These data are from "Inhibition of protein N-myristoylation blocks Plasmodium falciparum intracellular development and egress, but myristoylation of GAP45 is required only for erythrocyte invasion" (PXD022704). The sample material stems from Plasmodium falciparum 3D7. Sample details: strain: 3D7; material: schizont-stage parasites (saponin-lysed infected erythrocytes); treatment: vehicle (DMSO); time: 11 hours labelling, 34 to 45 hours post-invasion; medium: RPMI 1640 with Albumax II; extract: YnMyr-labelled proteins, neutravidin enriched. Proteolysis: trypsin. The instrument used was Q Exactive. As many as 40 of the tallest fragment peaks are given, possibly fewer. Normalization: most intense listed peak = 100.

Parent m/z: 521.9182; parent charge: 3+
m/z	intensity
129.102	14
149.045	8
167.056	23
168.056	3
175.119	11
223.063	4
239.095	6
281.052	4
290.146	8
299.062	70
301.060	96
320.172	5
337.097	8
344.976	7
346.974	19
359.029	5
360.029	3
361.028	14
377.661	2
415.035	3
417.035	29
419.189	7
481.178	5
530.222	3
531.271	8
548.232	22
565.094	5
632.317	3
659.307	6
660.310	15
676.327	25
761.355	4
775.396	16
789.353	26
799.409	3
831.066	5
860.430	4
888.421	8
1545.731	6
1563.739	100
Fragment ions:
y1	175.119
y2	290.146
y3	419.189
y4	548.232
y5	676.327
y6	775.396
b2	320.172
b4	531.271
b5	660.310
b6	789.353
b7	888.421
y4-H2O	530.222
y5-NH3	659.307
a5	632.317
a6	761.355
a7	860.430
precursor	1563.739
Candidate sequences:
- RYPNEEVKEEDR (secure, 99%)
Mods: none | Theoretical neutral mass: 1562.7325 Da | From protein: Merozoite surface protein P38 (PFS38, Q8I423) | Position in protein: 216-227 | Observed mass: 1562.733 Da